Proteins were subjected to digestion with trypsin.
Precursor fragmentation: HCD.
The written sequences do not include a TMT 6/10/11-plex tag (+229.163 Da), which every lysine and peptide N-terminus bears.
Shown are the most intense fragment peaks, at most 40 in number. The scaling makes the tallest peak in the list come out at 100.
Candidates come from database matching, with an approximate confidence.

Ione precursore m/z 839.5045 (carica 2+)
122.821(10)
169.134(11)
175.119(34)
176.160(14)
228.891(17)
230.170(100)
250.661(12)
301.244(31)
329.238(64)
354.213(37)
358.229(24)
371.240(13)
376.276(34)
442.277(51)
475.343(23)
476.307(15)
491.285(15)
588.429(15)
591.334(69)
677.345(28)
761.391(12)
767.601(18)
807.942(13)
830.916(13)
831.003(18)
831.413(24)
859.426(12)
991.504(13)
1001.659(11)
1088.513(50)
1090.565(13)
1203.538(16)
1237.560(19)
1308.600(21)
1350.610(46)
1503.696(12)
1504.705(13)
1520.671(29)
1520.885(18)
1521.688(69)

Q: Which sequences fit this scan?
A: QFGDVSQVIVK - 0.99

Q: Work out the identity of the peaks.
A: cleaved tag (230.170), b1 (358.229), y1 (376.276), y2 (475.343), y3 (588.429), b4 (677.345), b7 (991.504), y7 (1001.659), b8 (1090.565)